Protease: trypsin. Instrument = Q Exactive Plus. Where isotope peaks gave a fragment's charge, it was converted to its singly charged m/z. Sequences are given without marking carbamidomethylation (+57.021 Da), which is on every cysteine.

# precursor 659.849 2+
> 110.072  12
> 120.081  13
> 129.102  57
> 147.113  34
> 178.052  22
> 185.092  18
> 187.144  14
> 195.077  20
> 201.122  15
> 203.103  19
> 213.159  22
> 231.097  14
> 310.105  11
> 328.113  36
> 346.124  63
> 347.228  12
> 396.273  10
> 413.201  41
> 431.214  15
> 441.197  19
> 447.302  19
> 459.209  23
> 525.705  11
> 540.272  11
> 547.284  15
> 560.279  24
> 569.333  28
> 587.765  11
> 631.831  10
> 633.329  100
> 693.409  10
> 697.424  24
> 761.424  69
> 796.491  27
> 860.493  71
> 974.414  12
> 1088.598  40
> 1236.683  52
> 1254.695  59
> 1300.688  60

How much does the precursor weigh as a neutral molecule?
The m/z less the proton mass (1.00728), all multiplied by 2, is 1317.683 Da.

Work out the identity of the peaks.
147.113 is y1 | 633.329 is y5 | 761.424 is y6 | 860.493 is y7 | 1088.598 is y9 | 231.097 is b2 | 346.124 is b3 | 459.209 is b4 | 129.102 is y1-18 | 569.333 is y5-64 | 697.424 is y6-64 | 796.491 is y7-64 | 328.113 is b3-18 | 441.197 is b4-18 | 540.272 is b5-18 | 203.103 is a2 | 431.214 is a4 | 213.159 is internal-IV

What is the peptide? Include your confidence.
ETDIVKPLM(+15.99)EK [0.99]

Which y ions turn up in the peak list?
y1, y5, y6, y7 and y9.

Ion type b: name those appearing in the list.
b2, b3 and b4.

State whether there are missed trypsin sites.
No missed cleavages.